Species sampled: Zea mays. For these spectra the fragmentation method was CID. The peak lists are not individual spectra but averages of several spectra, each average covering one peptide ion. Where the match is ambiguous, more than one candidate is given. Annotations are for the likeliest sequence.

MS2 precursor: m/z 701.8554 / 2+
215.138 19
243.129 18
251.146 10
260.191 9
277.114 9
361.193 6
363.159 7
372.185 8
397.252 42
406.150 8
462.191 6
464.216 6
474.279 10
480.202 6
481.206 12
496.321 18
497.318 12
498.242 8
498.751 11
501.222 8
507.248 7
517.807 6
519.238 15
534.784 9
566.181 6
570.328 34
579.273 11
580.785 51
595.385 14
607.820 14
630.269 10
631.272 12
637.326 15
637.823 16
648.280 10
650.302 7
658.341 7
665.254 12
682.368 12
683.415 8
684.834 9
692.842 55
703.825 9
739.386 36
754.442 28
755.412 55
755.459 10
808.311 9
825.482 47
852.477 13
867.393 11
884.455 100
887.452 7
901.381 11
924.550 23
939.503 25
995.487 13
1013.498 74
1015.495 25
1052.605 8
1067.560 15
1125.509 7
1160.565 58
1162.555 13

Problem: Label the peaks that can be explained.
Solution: 260.19 = y2, 397.25 = y3, 496.32 = y4, 595.39 = y5, 755.41 = y6, 884.46 = y7, 1013.50 = y8, 507.25 = y8^2, 1160.57 = y9, 580.79 = y9^2, 637.33 = y10^2, 243.13 = b2, 519.24 = b4, 648.28 = b5, 808.31 = b6, 995.49 = y8-H2O, 498.24 = y8-H2O^2, 372.19 = b3-H2O, 501.22 = b4-H2O, 630.27 = b5-H2O, 215.14 = a2, 692.84 = parent-H2O^2, 251.15 = internal HL, 277.11 = internal FE, 406.15 = internal FEE, 566.18 = internal FEEC[+57.0215], 497.32 = y4+i, 498.75 = y8-H2O^2+i, 637.82 = y10^2+i

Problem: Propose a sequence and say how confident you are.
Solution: ELFEEC[+57.0215]VVHLK
Certainty: 99%

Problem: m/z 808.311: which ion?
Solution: m/z 808.311, ion b6, the first 6 residues (ELFEEC), charge 1+.

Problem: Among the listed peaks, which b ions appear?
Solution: b2, b4, b5 and b6.